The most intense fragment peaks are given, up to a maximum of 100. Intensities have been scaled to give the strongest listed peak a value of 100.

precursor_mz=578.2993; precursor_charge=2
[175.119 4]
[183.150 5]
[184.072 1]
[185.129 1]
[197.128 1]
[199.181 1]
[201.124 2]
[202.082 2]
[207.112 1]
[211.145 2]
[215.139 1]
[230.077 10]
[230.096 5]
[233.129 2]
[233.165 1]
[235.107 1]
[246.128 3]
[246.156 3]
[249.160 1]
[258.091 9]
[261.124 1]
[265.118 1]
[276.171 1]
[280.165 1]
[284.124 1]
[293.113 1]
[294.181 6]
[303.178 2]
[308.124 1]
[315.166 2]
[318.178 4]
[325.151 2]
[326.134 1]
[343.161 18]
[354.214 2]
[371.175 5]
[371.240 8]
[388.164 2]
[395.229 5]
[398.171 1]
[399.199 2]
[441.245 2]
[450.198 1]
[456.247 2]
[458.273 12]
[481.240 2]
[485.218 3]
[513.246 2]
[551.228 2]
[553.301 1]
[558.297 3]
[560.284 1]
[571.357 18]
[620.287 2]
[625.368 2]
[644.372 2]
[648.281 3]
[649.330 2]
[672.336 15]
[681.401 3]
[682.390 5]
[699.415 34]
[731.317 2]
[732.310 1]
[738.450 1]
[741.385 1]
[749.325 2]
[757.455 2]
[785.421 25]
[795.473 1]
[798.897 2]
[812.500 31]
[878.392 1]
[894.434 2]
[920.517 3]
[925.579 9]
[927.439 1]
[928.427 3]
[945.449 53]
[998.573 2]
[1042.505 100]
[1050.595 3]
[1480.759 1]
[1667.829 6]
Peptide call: LPC[Carbamidomethyl]INYTFK
Estimated probability: 99%
Elemental formula: C54H82N12O14S
Precursor mass error: +4.0 ppm
Share of listed intensity explained: 51%
Cleavages seen: 7 of 8
Identified fragments: a2+ = 183.15, b2+ = 211.15, PC[Carbamidomethyl]-CO internal = 230.10, PC[Carbamidomethyl] internal = 258.09, YT internal = 265.12, y2-H2O+ = 276.17, y2+ = 294.18, b3+ = 371.18, C[Carbamidomethyl]IN internal = 388.16, y3+ = 395.23, PC[Carbamidomethyl]IN internal = 485.22, y8-NH3++ = 513.25, C[Carbamidomethyl]INY internal = 551.23, y4+ = 558.30, PC[Carbamidomethyl]INY internal = 648.28, y5+ = 672.34, PC[Carbamidomethyl]INYT internal = 749.33, y6+ = 785.42, y7-H2O+ = 927.44, y7-NH3+ = 928.43, y7+ = 945.45, y8+ = 1042.51

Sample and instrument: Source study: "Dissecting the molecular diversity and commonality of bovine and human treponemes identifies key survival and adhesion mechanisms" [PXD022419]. Recorded for this sample: organism: Treponema phagedenis; material: cell pellet. The digest was prepared with trypsin. The instrument was Q Exactive.